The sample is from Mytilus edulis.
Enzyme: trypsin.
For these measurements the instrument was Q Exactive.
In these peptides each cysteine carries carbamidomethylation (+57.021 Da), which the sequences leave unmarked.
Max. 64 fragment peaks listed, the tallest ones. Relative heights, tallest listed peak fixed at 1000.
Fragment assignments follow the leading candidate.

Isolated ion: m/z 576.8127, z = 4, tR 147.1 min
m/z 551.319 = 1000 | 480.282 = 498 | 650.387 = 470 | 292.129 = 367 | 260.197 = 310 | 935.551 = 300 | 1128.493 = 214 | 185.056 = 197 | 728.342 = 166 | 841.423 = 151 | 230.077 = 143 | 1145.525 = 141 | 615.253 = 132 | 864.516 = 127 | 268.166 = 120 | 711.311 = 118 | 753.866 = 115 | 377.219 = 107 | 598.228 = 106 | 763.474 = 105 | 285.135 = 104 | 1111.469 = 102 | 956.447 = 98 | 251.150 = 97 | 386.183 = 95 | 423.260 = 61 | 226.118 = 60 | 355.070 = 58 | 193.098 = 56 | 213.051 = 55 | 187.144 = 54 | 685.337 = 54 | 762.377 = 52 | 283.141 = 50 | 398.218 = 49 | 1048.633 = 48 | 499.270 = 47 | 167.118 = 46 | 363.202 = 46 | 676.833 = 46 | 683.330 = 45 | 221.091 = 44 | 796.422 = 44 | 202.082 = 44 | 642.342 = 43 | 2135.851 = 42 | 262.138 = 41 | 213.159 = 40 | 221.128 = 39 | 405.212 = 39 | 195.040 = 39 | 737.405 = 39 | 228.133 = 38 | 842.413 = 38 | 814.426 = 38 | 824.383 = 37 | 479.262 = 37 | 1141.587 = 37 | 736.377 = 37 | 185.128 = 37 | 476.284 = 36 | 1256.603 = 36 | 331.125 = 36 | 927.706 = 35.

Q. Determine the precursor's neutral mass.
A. 2303.222 Da, found by subtracting 1.00728 from the m/z and multiplying the difference by 4.

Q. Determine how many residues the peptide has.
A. Length: 21 residues.

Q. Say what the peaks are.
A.
260.197: y2 +LK
423.260: y3 +Y
480.282: y4 +G
551.319: y5 +A
650.387: y6 +V
763.474: y7 +L
864.516: y8 +T
935.551: y9 +A
1048.633: y10 +I
230.077: b2 +DN
331.125: b3 +T
615.253: b5 +FH
728.342: b6 +L
841.423: b7 +L
956.447: b8 +D
1128.493: b10 +GD
1256.603: b11 +K
685.337: b12(2+) +I
213.051: b2-NH3
598.228: b5-NH3
711.311: b6-NH3
824.383: b7-NH3
1111.469: b10-NH3
676.833: b12-NH3(2+)
762.377: b14-H2O(2+)
202.082: a2
185.128: IA internal
193.098: GY-CO internal
213.159: LV internal
221.091: GY internal
228.133: VAG internal
251.150: HL internal
285.135: FH internal
292.129: AGY internal
386.183: TFH internal
398.218: FHL internal
405.212: AGYL internal
479.262: HLLD internal
499.270: TFHL internal

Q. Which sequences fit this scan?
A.
* DNTFHLLDGDKIATLVAGYLK [99%]